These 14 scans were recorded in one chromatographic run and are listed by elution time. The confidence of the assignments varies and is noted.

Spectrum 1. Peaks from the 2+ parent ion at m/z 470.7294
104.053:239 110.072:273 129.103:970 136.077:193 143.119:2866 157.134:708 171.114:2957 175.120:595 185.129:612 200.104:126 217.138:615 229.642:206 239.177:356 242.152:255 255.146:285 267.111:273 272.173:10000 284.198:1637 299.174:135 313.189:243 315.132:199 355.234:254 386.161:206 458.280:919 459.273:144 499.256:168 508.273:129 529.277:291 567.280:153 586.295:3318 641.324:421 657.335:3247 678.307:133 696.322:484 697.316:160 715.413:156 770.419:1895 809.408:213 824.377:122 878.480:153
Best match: MIEYQEK (prob. 0.80) / something unlisted (prob. 0.20)
Ion assignments: 567.28 (y4); 696.32 (y5); 809.41 (y6); 129.10 (y1-H2O); 678.31 (y5-H2O); 217.14 (a2); 104.05 (immonium M); 136.08 (immonium Y)

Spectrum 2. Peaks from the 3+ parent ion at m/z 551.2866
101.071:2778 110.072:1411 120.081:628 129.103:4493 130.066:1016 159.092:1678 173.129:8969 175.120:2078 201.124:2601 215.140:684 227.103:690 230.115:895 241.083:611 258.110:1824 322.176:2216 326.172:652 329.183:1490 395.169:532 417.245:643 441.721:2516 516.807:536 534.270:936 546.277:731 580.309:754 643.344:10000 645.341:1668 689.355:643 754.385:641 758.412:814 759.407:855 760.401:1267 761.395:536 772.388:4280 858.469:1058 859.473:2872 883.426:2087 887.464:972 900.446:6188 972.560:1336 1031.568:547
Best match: no peptide assigned

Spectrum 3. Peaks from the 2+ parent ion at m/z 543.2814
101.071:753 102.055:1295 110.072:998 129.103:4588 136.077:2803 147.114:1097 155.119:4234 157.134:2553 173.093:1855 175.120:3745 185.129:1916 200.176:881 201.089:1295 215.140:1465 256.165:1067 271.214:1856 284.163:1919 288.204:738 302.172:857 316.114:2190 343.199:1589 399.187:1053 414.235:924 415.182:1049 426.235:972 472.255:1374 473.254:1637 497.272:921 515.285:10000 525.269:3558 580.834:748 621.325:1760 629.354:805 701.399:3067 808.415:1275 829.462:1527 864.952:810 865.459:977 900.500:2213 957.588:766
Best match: unassigned

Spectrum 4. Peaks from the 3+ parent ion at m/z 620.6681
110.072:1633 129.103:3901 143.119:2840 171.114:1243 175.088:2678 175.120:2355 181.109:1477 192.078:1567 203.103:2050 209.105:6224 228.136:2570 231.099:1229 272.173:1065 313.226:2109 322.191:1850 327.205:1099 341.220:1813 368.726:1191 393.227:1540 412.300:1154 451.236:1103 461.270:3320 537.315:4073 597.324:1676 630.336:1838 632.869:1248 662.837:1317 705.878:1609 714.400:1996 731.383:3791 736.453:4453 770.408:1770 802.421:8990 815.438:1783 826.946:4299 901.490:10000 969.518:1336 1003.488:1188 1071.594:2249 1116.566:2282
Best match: KAGGAVEPGGLAGKEAEYR (prob. 0.30) / something unlisted (prob. 0.70)
Ion assignments: 175.12 (y1); 802.42 (y16^2+); 597.32 (b14^2+)

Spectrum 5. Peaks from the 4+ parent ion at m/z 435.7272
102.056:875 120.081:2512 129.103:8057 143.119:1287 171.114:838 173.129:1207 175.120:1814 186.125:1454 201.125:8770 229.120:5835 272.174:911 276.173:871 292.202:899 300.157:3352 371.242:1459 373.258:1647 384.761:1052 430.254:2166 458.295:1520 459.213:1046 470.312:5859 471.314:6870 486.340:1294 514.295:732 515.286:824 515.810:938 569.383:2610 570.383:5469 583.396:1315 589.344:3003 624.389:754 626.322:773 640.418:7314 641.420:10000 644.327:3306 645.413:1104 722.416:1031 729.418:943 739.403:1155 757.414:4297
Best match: unidentified

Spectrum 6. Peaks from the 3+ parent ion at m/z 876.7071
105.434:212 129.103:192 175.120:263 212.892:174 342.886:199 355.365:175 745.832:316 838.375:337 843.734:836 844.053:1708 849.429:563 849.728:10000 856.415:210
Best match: unassigned

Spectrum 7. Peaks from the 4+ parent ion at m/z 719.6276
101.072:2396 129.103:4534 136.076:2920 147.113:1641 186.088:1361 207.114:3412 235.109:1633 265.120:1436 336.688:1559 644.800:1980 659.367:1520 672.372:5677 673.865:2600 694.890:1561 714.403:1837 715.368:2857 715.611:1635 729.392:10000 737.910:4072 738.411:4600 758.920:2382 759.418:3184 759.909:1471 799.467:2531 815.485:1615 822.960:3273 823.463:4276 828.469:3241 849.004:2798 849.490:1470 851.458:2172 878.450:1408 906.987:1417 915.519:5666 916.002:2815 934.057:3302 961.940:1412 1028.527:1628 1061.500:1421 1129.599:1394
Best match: TPGVDMSTGSLGQGLSAANGMALAGKLDKK (prob. 0.40) / KTPGVDMSTGSLGQGLSAANGMALAGKLDK (prob. 0.20) / something unlisted (prob. 0.40)
More than one sequence is compatible with the scan.
Ion assignments, assuming the first: 147.11 (y1); 737.91 (y15^2+); 822.96 (y17^2+); 129.10 (y1-H2O); 729.39 (y15-NH3^2+); 906.99 (y19-NH3^2+); 1129.60 (y24-NH3^2+); 715.37 (precursor-NH3^4+); 101.07 (immonium Q); 738.41 (y15^2+ isotope); 823.46 (y17^2+ isotope)

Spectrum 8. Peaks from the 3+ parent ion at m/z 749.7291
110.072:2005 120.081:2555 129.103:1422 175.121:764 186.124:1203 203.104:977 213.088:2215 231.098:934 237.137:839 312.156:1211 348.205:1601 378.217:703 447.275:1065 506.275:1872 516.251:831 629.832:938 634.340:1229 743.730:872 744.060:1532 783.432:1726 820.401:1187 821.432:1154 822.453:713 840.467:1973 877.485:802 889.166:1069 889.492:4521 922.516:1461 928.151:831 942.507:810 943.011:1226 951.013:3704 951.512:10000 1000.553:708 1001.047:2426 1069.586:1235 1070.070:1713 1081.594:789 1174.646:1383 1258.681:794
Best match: QGANDYLVKPFHFEELLAR (prob. 0.25) / something unlisted (prob. 0.75)
Ion assignments: 175.12 (y1); 877.49 (y7); 1258.68 (y10); 629.83 (y10^2+); 743.73 (precursor-H2O^3+); 744.06 (precursor-NH3^3+); 110.07 (immonium H); 120.08 (immonium F)

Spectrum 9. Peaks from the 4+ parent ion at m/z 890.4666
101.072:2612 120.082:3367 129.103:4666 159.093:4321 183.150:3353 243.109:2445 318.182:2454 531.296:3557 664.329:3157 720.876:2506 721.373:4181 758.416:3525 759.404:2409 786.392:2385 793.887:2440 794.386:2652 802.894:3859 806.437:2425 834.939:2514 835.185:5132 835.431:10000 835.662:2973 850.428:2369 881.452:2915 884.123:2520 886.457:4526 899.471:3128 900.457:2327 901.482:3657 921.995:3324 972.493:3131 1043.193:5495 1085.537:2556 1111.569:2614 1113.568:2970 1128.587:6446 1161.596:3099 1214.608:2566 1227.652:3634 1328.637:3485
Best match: none found

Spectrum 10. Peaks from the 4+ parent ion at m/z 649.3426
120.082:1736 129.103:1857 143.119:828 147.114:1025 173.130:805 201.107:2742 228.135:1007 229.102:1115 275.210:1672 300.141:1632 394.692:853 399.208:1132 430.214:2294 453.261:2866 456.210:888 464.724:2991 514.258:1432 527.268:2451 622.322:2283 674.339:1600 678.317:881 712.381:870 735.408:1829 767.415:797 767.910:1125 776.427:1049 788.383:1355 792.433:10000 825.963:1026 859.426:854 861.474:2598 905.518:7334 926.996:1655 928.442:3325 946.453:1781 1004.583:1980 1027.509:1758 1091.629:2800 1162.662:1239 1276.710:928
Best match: no peptide assigned

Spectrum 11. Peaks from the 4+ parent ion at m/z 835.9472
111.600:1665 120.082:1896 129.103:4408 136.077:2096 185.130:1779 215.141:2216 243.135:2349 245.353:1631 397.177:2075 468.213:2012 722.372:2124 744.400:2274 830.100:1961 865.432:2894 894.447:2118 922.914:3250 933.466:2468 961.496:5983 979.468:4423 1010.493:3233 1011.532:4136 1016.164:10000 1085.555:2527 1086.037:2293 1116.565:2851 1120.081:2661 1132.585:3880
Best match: none found

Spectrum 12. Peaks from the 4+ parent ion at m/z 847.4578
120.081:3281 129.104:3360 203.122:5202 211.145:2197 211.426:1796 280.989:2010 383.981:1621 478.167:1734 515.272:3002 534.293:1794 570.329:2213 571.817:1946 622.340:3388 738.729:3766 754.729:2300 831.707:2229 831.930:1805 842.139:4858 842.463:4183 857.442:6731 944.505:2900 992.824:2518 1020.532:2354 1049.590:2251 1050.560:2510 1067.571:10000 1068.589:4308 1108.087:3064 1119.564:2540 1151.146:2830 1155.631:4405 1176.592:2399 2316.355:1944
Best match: no reliable match

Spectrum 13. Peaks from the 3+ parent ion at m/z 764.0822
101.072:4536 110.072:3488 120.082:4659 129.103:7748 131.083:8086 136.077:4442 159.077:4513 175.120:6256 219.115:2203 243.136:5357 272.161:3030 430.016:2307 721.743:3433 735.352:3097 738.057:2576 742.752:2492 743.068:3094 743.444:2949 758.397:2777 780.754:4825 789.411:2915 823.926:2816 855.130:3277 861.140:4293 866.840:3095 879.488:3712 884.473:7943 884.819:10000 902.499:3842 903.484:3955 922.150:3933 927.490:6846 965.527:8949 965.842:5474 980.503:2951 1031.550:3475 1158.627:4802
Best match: no peptide assigned

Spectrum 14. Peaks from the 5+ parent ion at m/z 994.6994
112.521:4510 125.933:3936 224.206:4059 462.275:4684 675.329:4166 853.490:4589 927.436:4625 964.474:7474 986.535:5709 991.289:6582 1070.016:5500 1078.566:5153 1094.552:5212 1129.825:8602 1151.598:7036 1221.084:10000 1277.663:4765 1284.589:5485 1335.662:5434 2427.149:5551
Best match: no peptide assigned

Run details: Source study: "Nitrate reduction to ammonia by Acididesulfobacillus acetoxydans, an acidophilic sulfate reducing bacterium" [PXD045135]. Sample from Acididesulfobacillus acetoxydans. Acididesulfobacillus acetoxydans, an acidophilic sulfate reducer, was grown with nitrate or sulfate as electron acceptor to find enzymes of dissimilatory nitrate reduction to ammonium. Comparative proteomics of four biological replicates per condition was performed. Sample conditions: strain: DSM 29876; material: cells; medium: anoxic basal medium with glycerol and yeast extract; time: mid-exponential phase; treatment: nitrate as electron acceptor (20 mM nitrate). Digestion of the proteins employed trypsin. Precursors were fragmented using HCD; instrument: Orbitrap Exploris 480.